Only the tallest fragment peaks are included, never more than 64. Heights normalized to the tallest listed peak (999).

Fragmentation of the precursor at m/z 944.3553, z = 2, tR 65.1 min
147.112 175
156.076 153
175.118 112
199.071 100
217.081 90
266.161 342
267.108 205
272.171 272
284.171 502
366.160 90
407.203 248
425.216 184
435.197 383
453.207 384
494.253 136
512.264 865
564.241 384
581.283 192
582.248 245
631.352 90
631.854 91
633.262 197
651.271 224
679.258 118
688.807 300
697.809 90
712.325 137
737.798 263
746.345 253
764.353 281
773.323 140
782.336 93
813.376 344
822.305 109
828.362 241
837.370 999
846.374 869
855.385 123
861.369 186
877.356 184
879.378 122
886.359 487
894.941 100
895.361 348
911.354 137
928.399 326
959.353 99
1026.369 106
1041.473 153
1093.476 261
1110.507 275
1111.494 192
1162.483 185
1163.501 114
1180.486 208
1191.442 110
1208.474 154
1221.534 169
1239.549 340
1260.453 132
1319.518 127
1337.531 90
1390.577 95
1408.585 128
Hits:
* ESVHES[Phospho]IDTMS[Phospho]PMHK (high, 99%)
Elemental formula: C71H116N20O32P2S2; Monoisotopic mass: 1886.6981 Da; Order taken from the database: E1-S2, V3-H4, S6-I7, T9-M10, P12-M13
Annotated peaks: 147.112 is y1, 284.171 is y2, 512.264 is y4, 679.258 is y5, 911.354 is y7, 1026.369 is y8, 217.081 is b2, 453.207 is b4, 582.248 is b5, 266.161 is y2-18, 494.253 is y4-18, 581.283 is y5-98, 712.325 is y6-98, 813.376 is y7-98, 928.399 is y8-98, 1041.473 is y9-98, 1208.474 is y10-98, 1337.531 is y11-98, 737.798 is y12-98^2, 199.071 is b2-18, 435.197 is b4-18, 564.241 is b5-18, 651.271 is b6-98, 764.353 is b7-98, 879.378 is b8-98, 959.353 is b8-18, 1191.442 is b10-18, 822.305 is b14-98^2, 425.216 is a4, 895.361 is precursor-98^2, 267.108 is int(HE), 366.160 is int(PMH)

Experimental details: Organisms in this study: Macaca mulatta and Rattus norvegicus. Recorded for this sample: material: dorsolateral prefrontal cortex; time: 25.3 years of age; age group: aged; extract: heat-stable fraction, TiO2 phosphopeptide enrichment. Enzyme used for proteolysis: trypsin. The mass spectrometer was Q Exactive.